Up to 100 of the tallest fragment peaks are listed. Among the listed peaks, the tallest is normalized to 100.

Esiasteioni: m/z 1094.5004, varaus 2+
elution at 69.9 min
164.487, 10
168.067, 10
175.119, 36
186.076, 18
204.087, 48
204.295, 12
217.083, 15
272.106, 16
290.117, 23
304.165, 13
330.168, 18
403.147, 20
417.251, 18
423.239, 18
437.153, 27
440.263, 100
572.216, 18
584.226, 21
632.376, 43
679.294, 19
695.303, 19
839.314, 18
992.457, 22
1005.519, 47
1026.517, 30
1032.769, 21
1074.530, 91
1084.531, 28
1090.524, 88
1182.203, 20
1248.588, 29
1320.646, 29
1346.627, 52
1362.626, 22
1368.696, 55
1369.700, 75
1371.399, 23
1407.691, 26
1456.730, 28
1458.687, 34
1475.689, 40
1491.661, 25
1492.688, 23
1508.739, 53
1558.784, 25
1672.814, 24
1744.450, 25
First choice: ASMMYLENGTPDTAAM(ox)ALER (strong)
Elemental formula: C90H146N24O33S3
Calculated monoisotopic mass: 2186.9646 Da
Explained intensity: 24%
Backbone bonds with an ion: 9 of 19
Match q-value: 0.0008
Protein: Gamma-soluble NSF attachment protein (Napg, Q9CWZ7)
Position in protein: 101-120
Organism: Mus musculus
Measured neutral mass: 2186.986 Da
Ion assignments:
- y1, 175.119
- b3-H2O, 272.106
- b3, 290.117
- y2, 304.165
- b4-H2O, 403.147
- y3, 417.251
- b5, 584.226
- b6-H2O, 679.294
- y10-CH4SO, 1026.517
- y10, 1090.524
- y12, 1248.588
- y13, 1362.626
- y14, 1491.661

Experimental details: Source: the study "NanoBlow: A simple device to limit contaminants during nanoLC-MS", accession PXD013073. Sample organism: Mus musculus. The sample: material: brain tryptic digest; dose: 100 ng peptide injected. The enzyme used for digestion was trypsin. For these measurements the instrument was Q Exactive and fragmentation was done by HCD.